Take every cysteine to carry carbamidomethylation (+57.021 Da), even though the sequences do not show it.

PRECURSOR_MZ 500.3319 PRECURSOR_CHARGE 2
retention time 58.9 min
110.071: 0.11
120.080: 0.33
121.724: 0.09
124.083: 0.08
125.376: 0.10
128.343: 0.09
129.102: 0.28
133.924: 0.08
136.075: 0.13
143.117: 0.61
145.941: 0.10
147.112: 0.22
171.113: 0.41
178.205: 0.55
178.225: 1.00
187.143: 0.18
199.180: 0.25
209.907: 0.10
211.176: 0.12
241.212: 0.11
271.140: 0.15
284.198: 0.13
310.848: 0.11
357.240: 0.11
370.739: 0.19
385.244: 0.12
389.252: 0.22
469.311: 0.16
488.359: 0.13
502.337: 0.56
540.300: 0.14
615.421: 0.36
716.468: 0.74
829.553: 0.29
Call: GLLTILK(gg)K
Conf.: secure, 99%
Formula: C46H86N12O12 | Precursor mass error: +0.4 ppm | Share of listed intensity explained: 49% | Backbone bonds with an ion: 6 of 7 | Protein match: ADP-ribosylation factor-like protein 2 (ARL2, P36404) | Observed mass: 998.649 Da | Order not fixed by the main ion series: G1-L2
Explained peaks: y1-H2O at 129.102; a2 at 143.117; y1 at 147.112; b2 at 171.113; b3 at 284.198; b4 at 385.244; y2 at 389.252; int ILK(gg) at 469.311; y3 at 502.337; y4 at 615.421; y5 at 716.468; y6 at 829.553

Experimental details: Species of origin: Homo sapiens. The study maps ubiquitylation sites in the ubiquitin ligase mysterin by ubiquitin remnant (K-ε-GG) profiling. HEK293T cells transiently expressed FLAG-tagged wild-type mysterin or its RING finger, RZ finger, ATPase, or combined mutants, or an empty mock control, each in duplicate. enzyme=trypsin. Precursors were fragmented using HCD; instrument: Orbitrap Fusion Lumos.